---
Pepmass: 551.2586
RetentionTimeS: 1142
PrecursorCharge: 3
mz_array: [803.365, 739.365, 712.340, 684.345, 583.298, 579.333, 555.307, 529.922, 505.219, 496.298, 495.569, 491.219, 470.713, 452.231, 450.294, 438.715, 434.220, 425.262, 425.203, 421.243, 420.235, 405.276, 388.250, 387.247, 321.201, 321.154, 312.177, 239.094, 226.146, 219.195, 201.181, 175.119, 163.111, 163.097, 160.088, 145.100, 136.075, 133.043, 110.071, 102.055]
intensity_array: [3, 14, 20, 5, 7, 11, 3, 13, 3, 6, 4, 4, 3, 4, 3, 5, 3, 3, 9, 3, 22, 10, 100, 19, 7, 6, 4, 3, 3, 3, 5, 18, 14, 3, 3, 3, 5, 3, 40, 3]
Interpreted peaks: {"102.055": "imm E", "110.071": "imm H", "133.043": "imm C(cam)", "136.075": "imm Y", "175.119": "y1+", "312.177": "y2+", "420.235": "b1+", "425.203": "b4++", "425.262": "y3+", "438.715": "y7-CH4SO++", "470.713": "y7++", "496.298": "y4+", "505.219": "b5++", "529.922": "parent-CH4SO+++", "555.307": "a2+", "579.333": "y5-CH4SO+", "583.298": "b2+", "684.345": "a3+", "712.340": "b3+", "739.365": "y6-CH4SO+", "803.365": "y6+"}
Match: (+304.21)-DYEHC(+57.02)M(+15.99)ALHR (confidence 0.99)
PTMs: an iTRAQ 8-plex tag on the N-terminus, carbamidomethylation on C5 and oxidation on M6 | Molecular formula: C62[13C]7H106N21[15N]O21S2 | Error: -0.6 ppm | Backbone bonds with an ion: 9 of 9 | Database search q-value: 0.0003 | Measured neutral mass: 1650.754 Da | Order not fixed by the main ion series: none

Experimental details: The sample originates from Penaeus vannamei. Recorded for this sample: material: hepatopancreas; treatment: white spot syndrome virus infection; time: 12 h post infection. The peptides come from proteins digested with trypsin. Instrument for these spectra: Q Exactive HF.